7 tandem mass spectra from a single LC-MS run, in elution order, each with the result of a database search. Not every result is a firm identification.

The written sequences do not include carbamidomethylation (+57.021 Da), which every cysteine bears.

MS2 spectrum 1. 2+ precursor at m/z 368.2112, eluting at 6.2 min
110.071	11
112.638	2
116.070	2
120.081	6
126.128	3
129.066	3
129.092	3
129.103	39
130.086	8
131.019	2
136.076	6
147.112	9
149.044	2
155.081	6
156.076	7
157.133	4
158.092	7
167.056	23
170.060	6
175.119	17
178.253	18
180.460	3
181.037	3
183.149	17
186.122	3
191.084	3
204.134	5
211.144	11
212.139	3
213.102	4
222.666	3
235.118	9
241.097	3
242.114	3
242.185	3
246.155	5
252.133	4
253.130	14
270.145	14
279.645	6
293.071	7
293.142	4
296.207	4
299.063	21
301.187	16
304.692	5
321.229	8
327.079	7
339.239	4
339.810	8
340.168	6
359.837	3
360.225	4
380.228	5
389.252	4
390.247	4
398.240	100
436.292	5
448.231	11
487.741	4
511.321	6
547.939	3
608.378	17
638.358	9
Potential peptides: none found
Several fragments fit a peptide of similar m/z: KPLPPGK (2+, m/z 368.74): y1 147.112, y2 204.134, y3 301.187, b3 339.239, y4 398.240, b4 436.292, y5 511.321, y6 608.378

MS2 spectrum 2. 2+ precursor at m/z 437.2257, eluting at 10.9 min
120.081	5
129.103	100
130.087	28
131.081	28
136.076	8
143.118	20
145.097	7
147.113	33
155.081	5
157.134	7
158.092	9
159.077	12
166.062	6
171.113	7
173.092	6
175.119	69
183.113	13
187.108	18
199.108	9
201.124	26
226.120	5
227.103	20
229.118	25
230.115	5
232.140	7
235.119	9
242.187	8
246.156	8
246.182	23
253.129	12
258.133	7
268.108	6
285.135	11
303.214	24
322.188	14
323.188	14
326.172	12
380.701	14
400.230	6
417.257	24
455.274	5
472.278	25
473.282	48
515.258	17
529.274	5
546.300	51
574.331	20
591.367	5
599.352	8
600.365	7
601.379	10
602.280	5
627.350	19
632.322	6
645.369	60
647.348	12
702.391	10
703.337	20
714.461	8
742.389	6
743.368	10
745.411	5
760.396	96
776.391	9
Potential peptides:
* AVTSPGEGR | moderate
Assignments:
120.081	5 = ?
129.103	100 = ?
130.087	28 = ?
131.081	28 = ?
136.076	8 = ?
143.118	20 = a2
145.097	7 = ?
147.113	33 = ?
155.081	5 = ?
157.134	7 = ?
158.092	9 = y1-NH3
159.077	12 = ?
166.062	6 = ?
171.113	7 = b2
173.092	6 = ?
175.119	69 = y1
183.113	13 = ?
187.108	18 = ?
199.108	9 = ?
201.124	26 = ?
226.120	5 = ?
227.103	20 = ?
229.118	25 = ?
230.115	5 = ?
232.140	7 = y2
235.119	9 = ?
242.187	8 = ?
246.156	8 = ?
246.182	23 = ?
253.129	12 = ?
258.133	7 = y5 2+
268.108	6 = ?
285.135	11 = ?
303.214	24 = ?
322.188	14 = ?
323.188	14 = ?
326.172	12 = ?
380.701	14 = ?
400.230	6 = ?
417.257	24 = ?
455.274	5 = ?
472.278	25 = ?
473.282	48 = ?
515.258	17 = y5
529.274	5 = ?
546.300	51 = ?
574.331	20 = ?
591.367	5 = ?
599.352	8 = ?
600.365	7 = ?
601.379	10 = ?
602.280	5 = ?
627.350	19 = ?
632.322	6 = ?
645.369	60 = ?
647.348	12 = ?
702.391	10 = ?
703.337	20 = y7
714.461	8 = ?
742.389	6 = ?
743.368	10 = ?
745.411	5 = ?
760.396	96 = ?
776.391	9 = ?
Likely co-fragmented peptide: IDVENKR (2+, m/z 437.24): b2 229.118, y2 303.214, y3 417.257, y4 546.300, y5 645.369, y6 760.396

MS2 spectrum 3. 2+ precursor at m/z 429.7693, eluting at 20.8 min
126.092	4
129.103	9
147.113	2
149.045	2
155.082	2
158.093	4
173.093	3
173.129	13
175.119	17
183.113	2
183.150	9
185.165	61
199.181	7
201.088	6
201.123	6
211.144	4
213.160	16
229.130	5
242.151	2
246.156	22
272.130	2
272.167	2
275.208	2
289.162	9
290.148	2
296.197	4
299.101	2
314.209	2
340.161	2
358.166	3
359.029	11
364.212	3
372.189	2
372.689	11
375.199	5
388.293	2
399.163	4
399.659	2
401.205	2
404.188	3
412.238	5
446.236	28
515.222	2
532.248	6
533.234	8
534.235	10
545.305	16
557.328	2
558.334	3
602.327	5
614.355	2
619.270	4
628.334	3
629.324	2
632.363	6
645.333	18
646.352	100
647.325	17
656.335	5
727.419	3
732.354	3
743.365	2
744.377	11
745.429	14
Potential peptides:
* LLEDLKK | low
Assignments:
126.092	4 = ?
129.103	9 = y1-H2O
147.113	2 = y1
149.045	2 = ?
155.082	2 = ?
158.093	4 = ?
173.093	3 = ?
173.129	13 = ?
175.119	17 = ?
183.113	2 = ?
183.150	9 = ?
185.165	61 = ?
199.181	7 = a2
201.088	6 = ?
201.123	6 = ?
211.144	4 = ?
213.160	16 = ?
229.130	5 = ?
242.151	2 = ?
246.156	22 = ?
272.130	2 = ?
272.167	2 = ?
275.208	2 = y2
289.162	9 = ?
290.148	2 = ?
296.197	4 = ?
299.101	2 = ?
314.209	2 = ?
340.161	2 = ?
358.166	3 = ?
359.029	11 = ?
364.212	3 = ?
372.189	2 = ?
372.689	11 = ?
375.199	5 = ?
388.293	2 = y3
399.163	4 = ?
399.659	2 = ?
401.205	2 = ?
404.188	3 = ?
412.238	5 = ?
446.236	28 = ?
515.222	2 = ?
532.248	6 = ?
533.234	8 = ?
534.235	10 = ?
545.305	16 = ?
557.328	2 = ?
558.334	3 = ?
602.327	5 = ?
614.355	2 = y5-H2O
619.270	4 = ?
628.334	3 = ?
629.324	2 = ?
632.363	6 = y5
645.333	18 = ?
646.352	100 = ?
647.325	17 = ?
656.335	5 = ?
727.419	3 = ?
732.354	3 = ?
743.365	2 = ?
744.377	11 = ?
745.429	14 = ?

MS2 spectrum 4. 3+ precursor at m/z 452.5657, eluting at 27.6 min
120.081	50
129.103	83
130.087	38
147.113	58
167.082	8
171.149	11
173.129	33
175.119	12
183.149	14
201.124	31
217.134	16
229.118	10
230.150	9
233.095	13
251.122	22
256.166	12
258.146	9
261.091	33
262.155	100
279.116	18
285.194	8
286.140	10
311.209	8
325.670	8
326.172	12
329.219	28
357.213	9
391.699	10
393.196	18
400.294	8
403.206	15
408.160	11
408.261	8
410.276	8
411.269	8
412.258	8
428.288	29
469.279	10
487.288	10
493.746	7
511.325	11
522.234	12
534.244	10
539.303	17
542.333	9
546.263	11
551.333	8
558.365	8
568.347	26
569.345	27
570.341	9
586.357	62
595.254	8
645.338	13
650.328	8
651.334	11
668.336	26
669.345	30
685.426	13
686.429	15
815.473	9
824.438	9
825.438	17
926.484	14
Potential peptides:
* AGQLGFHVQQDR | moderate
Assignments:
120.081	50 = imm. F
129.103	83 = ?
130.087	38 = ?
147.113	58 = ?
167.082	8 = ?
171.149	11 = ?
173.129	33 = ?
175.119	12 = y1
183.149	14 = ?
201.124	31 = ?
217.134	16 = ?
229.118	10 = ?
230.150	9 = ?
233.095	13 = ?
251.122	22 = ?
256.166	12 = ?
258.146	9 = ?
261.091	33 = ?
262.155	100 = ?
279.116	18 = ?
285.194	8 = ?
286.140	10 = ?
311.209	8 = ?
325.670	8 = ?
326.172	12 = ?
329.219	28 = ?
357.213	9 = ?
391.699	10 = y6 2+
393.196	18 = ?
400.294	8 = ?
403.206	15 = ?
408.160	11 = ?
408.261	8 = ?
410.276	8 = ?
411.269	8 = ?
412.258	8 = ?
428.288	29 = ?
469.279	10 = ?
487.288	10 = ?
493.746	7 = y8 2+
511.325	11 = ?
522.234	12 = ?
534.244	10 = ?
539.303	17 = ?
542.333	9 = ?
546.263	11 = y4
551.333	8 = ?
558.365	8 = ?
568.347	26 = ?
569.345	27 = ?
570.341	9 = ?
586.357	62 = ?
595.254	8 = ?
645.338	13 = y5
650.328	8 = ?
651.334	11 = ?
668.336	26 = ?
669.345	30 = ?
685.426	13 = ?
686.429	15 = ?
815.473	9 = ?
824.438	9 = ?
825.438	17 = ?
926.484	14 = ?

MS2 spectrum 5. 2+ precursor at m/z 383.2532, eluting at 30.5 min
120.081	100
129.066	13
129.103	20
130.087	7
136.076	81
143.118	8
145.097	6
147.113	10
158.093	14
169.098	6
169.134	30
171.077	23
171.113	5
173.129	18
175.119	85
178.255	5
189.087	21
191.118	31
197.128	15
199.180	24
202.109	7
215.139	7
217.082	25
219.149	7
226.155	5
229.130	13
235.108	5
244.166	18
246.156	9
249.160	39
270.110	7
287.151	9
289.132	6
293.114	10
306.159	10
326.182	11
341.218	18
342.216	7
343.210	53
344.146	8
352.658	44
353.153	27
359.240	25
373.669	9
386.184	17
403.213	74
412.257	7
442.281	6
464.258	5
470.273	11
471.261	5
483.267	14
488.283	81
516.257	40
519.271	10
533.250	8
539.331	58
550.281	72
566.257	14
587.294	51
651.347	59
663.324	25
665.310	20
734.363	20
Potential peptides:
* LLPVPAR | high
Assignments:
120.081	100 = ?
129.066	13 = ?
129.103	20 = ?
130.087	7 = ?
136.076	81 = ?
143.118	8 = ?
145.097	6 = ?
147.113	10 = ?
158.093	14 = y1-NH3
169.098	6 = ?
169.134	30 = ?
171.077	23 = ?
171.113	5 = ?
173.129	18 = ?
175.119	85 = y1
178.255	5 = ?
189.087	21 = ?
191.118	31 = ?
197.128	15 = ?
199.180	24 = a2
202.109	7 = ?
215.139	7 = ?
217.082	25 = ?
219.149	7 = ?
226.155	5 = ?
229.130	13 = y2-NH3
235.108	5 = ?
244.166	18 = ?
246.156	9 = y2
249.160	39 = ?
270.110	7 = ?
287.151	9 = ?
289.132	6 = ?
293.114	10 = ?
306.159	10 = ?
326.182	11 = y3-NH3
341.218	18 = ?
342.216	7 = ?
343.210	53 = y3
344.146	8 = ?
352.658	44 = ?
353.153	27 = ?
359.240	25 = ?
373.669	9 = ?
386.184	17 = ?
403.213	74 = ?
412.257	7 = ?
442.281	6 = y4
464.258	5 = ?
470.273	11 = ?
471.261	5 = ?
483.267	14 = ?
488.283	81 = ?
516.257	40 = ?
519.271	10 = ?
533.250	8 = ?
539.331	58 = y5
550.281	72 = ?
566.257	14 = ?
587.294	51 = ?
651.347	59 = ?
663.324	25 = ?
665.310	20 = ?
734.363	20 = ?

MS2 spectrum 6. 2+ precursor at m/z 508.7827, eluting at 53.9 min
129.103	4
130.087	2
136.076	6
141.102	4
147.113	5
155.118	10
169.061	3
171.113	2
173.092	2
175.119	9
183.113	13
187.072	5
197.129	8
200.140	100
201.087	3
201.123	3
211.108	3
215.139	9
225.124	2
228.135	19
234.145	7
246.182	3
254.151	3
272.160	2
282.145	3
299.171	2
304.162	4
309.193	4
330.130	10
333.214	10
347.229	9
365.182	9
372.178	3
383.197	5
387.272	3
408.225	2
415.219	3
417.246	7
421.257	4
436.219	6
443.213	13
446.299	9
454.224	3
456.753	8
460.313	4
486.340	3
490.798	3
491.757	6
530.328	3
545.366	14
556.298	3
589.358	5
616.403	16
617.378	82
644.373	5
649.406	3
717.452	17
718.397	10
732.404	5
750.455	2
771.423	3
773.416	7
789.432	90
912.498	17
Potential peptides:
* NIAEEIISK | high
Assignments:
129.103	4 = y1-H2O
130.087	2 = y1-NH3
136.076	6 = ?
141.102	4 = ?
147.113	5 = y1
155.118	10 = ?
169.061	3 = ?
171.113	2 = ?
173.092	2 = internal AE-CO
175.119	9 = ?
183.113	13 = internal IS-H2O
187.072	5 = ?
197.129	8 = ?
200.140	100 = a2
201.087	3 = internal AE
201.123	3 = internal IS
211.108	3 = b2-NH3
215.139	9 = ?
225.124	2 = ?
228.135	19 = b2
234.145	7 = y2
246.182	3 = ?
254.151	3 = ?
272.160	2 = ?
282.145	3 = b3-NH3
299.171	2 = b3
304.162	4 = ?
309.193	4 = ?
330.130	10 = internal AEE
333.214	10 = ?
347.229	9 = y3
365.182	9 = ?
372.178	3 = internal EEI
383.197	5 = ?
387.272	3 = ?
408.225	2 = ?
415.219	3 = ?
417.246	7 = ?
421.257	4 = ?
436.219	6 = ?
443.213	13 = internal IAEE
446.299	9 = ?
454.224	3 = ?
456.753	8 = ?
460.313	4 = y4
486.340	3 = ?
490.798	3 = ?
491.757	6 = ?
530.328	3 = ?
545.366	14 = ?
556.298	3 = ?
589.358	5 = y5
616.403	16 = ?
617.378	82 = ?
644.373	5 = ?
649.406	3 = ?
717.452	17 = ?
718.397	10 = y6
732.404	5 = ?
750.455	2 = ?
771.423	3 = y7-H2O
773.416	7 = ?
789.432	90 = y7
912.498	17 = ?
Likely co-fragmented peptide: EGLTAVISVK (2+, m/z 508.80): b2 187.072, y2 246.182, y3 333.214, y4 446.299, y5 545.366, y6 616.403, y7 717.452

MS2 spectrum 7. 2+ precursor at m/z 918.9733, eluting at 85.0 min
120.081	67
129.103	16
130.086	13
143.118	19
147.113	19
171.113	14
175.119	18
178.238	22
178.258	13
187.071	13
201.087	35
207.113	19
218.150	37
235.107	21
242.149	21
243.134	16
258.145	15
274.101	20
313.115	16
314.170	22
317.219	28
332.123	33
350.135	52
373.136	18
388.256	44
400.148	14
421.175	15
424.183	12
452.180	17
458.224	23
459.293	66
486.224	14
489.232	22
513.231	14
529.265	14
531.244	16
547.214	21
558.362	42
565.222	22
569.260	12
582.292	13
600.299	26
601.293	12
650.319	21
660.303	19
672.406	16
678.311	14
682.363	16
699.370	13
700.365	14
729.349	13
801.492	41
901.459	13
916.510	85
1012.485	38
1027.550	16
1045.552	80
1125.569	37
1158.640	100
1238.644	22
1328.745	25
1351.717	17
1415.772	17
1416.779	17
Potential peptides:
* DAEGLLLLTNDGELAHR | high
Assignments:
120.081	67 = ?
129.103	16 = ?
130.086	13 = ?
143.118	19 = ?
147.113	19 = ?
171.113	14 = ?
175.119	18 = y1
178.238	22 = ?
178.258	13 = ?
187.071	13 = b2
201.087	35 = ?
207.113	19 = ?
218.150	37 = ?
235.107	21 = ?
242.149	21 = ?
243.134	16 = ?
258.145	15 = ?
274.101	20 = ?
313.115	16 = ?
314.170	22 = ?
317.219	28 = ?
332.123	33 = ?
350.135	52 = ?
373.136	18 = b4
388.256	44 = ?
400.148	14 = ?
421.175	15 = ?
424.183	12 = ?
452.180	17 = ?
458.224	23 = a5
459.293	66 = ?
486.224	14 = b5
489.232	22 = ?
513.231	14 = ?
529.265	14 = ?
531.244	16 = ?
547.214	21 = ?
558.362	42 = ?
565.222	22 = ?
569.260	12 = ?
582.292	13 = ?
600.299	26 = ?
601.293	12 = ?
650.319	21 = ?
660.303	19 = ?
672.406	16 = ?
678.311	14 = ?
682.363	16 = y6
699.370	13 = ?
700.365	14 = ?
729.349	13 = ?
801.492	41 = ?
901.459	13 = ?
916.510	85 = ?
1012.485	38 = y9
1027.550	16 = ?
1045.552	80 = ?
1125.569	37 = y10
1158.640	100 = ?
1238.644	22 = y11
1328.745	25 = ?
1351.717	17 = y12
1415.772	17 = ?
1416.779	17 = ?

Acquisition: Organism(s): Moorella thermoacetica ATCC 39073. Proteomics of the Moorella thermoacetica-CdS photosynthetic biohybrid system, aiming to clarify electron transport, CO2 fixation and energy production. Recorded for this sample: strain: ATCC 39073. Digestion enzyme: trypsin. Acquired on Orbitrap Fusion Lumos with HCD.